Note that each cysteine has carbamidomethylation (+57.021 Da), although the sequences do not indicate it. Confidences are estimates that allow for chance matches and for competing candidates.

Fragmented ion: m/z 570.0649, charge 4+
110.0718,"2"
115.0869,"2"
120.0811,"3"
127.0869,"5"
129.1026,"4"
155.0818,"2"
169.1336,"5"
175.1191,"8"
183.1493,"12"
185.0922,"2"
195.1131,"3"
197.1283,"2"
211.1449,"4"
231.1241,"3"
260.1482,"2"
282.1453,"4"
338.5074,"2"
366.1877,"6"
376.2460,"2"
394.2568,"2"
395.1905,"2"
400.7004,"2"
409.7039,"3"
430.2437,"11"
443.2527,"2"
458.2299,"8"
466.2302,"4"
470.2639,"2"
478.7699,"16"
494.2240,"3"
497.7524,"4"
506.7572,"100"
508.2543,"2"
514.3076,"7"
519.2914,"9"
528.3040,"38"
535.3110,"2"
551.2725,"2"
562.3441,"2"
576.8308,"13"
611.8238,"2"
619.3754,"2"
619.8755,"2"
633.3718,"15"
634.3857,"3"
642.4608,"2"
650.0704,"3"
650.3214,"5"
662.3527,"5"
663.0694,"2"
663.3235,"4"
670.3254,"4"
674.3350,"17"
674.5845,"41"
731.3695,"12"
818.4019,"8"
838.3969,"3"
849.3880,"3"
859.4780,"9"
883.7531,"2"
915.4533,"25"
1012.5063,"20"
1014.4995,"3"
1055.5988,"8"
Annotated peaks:
* 110.0718 = H immonium
* 129.1026 = b2^2
* 169.1336 = int PV-CO
* 175.1191 = y1
* 183.1493 = int PI-CO
* 185.0922 = int PS
* 195.1131 = int PP
* 197.1283 = int PV
* 211.1449 = int PI
* 260.1482 = y4^2
* 282.1453 = int PPS
* 366.1877 = y6^2
* 376.2460 = b3-H2O
* 394.2568 = b3
* 395.1905 = int PPAE
* 400.7004 = y7-H2O^2
* 409.7039 = y7^2
* 430.2437 = b8^2
* 458.2299 = y8^2
* 466.2302 = int PPAEA
* 478.7699 = b9^2
* 494.2240 = int PPSPD
* 497.7524 = y9-H2O^2
* 506.7572 = y9^2
* 519.2914 = y4
* 528.3040 = b10^2
* 576.8308 = b11^2
* 611.8238 = y11^2
* 633.3718 = b12^2
* 731.3695 = y6
* 818.4019 = y7
* 859.4780 = b8
* 915.4533 = y8
* 1012.5063 = y9
* 1055.5988 = b10
Candidate sequences:
1. KKHPPAEAPVPIPPSPDTKDR - 0.99
Modifications: none
Error: +1.2 ppm
Backbone bonds with an ion: 12 of 20
Taxon: Homo sapiens

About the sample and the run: Sample origin: Homo sapiens. Peptides were generated by digestion with trypsin. The fragments were produced by HCD.